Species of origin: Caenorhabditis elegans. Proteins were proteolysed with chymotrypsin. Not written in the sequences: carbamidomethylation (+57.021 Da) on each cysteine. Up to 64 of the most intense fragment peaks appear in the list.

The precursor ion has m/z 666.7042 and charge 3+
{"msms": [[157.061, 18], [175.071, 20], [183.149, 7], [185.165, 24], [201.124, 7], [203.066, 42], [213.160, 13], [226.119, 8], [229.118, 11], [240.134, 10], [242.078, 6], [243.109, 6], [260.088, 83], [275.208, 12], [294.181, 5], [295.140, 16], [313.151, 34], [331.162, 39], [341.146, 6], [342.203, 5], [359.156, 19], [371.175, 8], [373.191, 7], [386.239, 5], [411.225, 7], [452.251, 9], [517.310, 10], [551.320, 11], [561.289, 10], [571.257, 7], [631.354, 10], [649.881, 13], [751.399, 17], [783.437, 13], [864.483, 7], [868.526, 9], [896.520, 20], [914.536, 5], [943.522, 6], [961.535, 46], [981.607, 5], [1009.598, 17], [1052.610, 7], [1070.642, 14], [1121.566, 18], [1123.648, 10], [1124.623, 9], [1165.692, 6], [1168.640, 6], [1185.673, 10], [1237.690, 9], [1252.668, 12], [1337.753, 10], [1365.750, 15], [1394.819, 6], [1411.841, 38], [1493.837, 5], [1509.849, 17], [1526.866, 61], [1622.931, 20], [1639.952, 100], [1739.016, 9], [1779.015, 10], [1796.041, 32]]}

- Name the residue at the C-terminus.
  K, lysine.

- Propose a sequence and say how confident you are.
  SDGVIDLIDRGIINNQKK, secure

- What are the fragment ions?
  175.07 -> a2, 185.17 -> internal-VI-CO, 201.12 -> internal-ID-CO, 203.07 -> b2, 213.16 -> internal-VI, 229.12 -> internal-ID, 242.08 -> b3-H2O, 243.11 -> internal-NQ, 260.09 -> b3, 275.21 -> y2, 331.16 -> a4, 341.15 -> b4-H2O, 342.20 -> internal-IDL, 359.16 -> b4, 386.24 -> y3-NH3, 517.31 -> y4, 631.35 -> y5, 649.88 -> y11++, 914.54 -> y8, 1070.64 -> y9, 1168.64 -> y10-NH3, 1185.67 -> y10, 1394.82 -> y12-NH3, 1411.84 -> y12, 1509.85 -> y13-NH3, 1526.87 -> y13, 1622.93 -> y14-NH3, 1639.95 -> y14, 1739.02 -> y15, 1779.02 -> y16-NH3, 1796.04 -> y16

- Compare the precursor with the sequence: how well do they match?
  The theoretical m/z is 666.7041, which gives an error of +0.1 ppm.

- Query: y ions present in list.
  y2, y4, y5, y8, y9, y10, y11, y12, y13, y14, y15 and y16.